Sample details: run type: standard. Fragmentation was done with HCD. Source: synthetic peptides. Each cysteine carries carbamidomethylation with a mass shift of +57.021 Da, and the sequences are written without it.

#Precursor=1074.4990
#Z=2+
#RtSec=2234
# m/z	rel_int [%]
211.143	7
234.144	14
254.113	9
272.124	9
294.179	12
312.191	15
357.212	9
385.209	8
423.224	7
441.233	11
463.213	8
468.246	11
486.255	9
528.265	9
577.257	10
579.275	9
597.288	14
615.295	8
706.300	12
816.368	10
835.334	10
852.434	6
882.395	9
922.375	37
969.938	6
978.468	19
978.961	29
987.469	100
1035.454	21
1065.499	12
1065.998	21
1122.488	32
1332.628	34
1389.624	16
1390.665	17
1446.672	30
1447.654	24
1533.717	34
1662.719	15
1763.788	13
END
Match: SSPLTESGGPLSLSEENNDSK (high, 99%)
Formula: C87H142N24O39
Order taken from the database: P10-L11, N18-D19, S20-K21
Peak annotations:
ion	m/z
y19^2	987.469
y8	922.375
y15	1533.717
y12	1332.628
y10	1122.488
y14	1446.672
y19-NH3^2	978.961
y9	1035.454
precursor-NH3^2	1065.998
y19-H2O^2	978.468
y13	1389.624
internal PLT	312.191
y16	1662.719
b6-H2O	597.288
y2	234.144
y17	1763.788
precursor-H2O^2	1065.499
internal PLT-H2O	294.179
y6	706.300
internal PLTE	441.233
b5-H2O	468.246
y5	577.257
b9	816.368
y7	835.334
internal PLTES	528.265
b3	272.124
a4	357.212
b3-H2O	254.113
b5	486.255
y17^2	882.395
y4	463.213
b4	385.209
b6	615.295
internal PL	211.143